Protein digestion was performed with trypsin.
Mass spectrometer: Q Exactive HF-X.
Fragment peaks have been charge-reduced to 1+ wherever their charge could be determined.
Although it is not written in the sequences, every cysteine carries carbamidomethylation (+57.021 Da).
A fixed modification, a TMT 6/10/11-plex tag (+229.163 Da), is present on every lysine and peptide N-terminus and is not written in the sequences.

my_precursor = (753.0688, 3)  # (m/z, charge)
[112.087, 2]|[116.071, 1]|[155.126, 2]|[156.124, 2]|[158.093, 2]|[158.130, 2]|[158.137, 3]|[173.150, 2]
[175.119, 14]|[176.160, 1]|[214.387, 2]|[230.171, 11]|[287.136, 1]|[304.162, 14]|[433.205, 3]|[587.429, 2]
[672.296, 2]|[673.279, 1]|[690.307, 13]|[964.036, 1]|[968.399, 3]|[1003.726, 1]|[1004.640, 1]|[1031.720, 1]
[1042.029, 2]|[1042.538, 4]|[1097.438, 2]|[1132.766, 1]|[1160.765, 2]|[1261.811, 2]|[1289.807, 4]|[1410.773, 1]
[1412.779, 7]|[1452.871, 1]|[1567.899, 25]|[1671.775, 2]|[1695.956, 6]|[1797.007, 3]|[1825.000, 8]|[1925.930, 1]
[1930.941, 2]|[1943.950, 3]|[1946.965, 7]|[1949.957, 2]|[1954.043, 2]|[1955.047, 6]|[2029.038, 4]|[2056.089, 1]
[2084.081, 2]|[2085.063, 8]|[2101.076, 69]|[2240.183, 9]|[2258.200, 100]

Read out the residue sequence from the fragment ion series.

The 3+ precursor at m/z 753.0688 corresponds to a neutral mass of 2256.185 Da.

y series, C-terminal end first, starting from the mass of water plus a proton (19.018):
y1 175.119: +156.101 = R
y2 304.162: +129.043 = E
y3 433.205: +129.043 = E
y5 690.307: +257.102 = possibly A + W, or C(+57.02) + P, or E + Q (order not shown)
y7 968.399: +278.092 = possibly D + Y, or F + M, or M + M(+15.99) (order not shown)
y8 1097.438: +129.039 = E
Gap from the last y ion to MH+: 1159.75 = a gap, left open

b fragments, read from the N-terminus, starting with one proton (1.007):
b1 587.429: +586.422 = K(+229.16) with the terminal +229.16
b3 1031.720: +444.291 = possibly K(+229.16) + S (order not shown)
b4 1160.765: +129.045 = E
b5 1289.807: +129.042 = E
b6 1452.871: +163.064 = Y
b7 1567.899: +115.028 = D
b8 1695.956: +128.057 = Q
b9 1825.000: +129.044 = E
b10 1954.043: +129.043 = E
MH+ minus water minus the last b ion: 285.14 = possibly E + R, or V + W (order not shown)

That gives K(444.291 Da)EEYDQEEER; these steps do not settle the rest.

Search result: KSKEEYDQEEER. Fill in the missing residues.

- SK(+229.16): calculated 444.290, observed 444.291
Whole peptide: calculated 2256.184 Da, measured 2256.185.

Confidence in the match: 0.99
Peak assignments: 175.12 (y1); 304.16 (y2); 433.21 (y3); 690.31 (y5); 968.40 (y7); 1097.44 (y8); 587.43 (b1); 1031.72 (b3); 1160.77 (b4); 1289.81 (b5); 1452.87 (b6); 1567.90 (b7); 1695.96 (b8); 1825.00 (b9); 1954.04 (b10); 158.09 (y1-17); 287.14 (y2-17); 672.30 (y5-18); 673.28 (y5-17); 1003.73 (a3); 1132.77 (a4); 1261.81 (a5); 1797.01 (a9); 112.09 (immonium R-17); 230.17 (whole tag)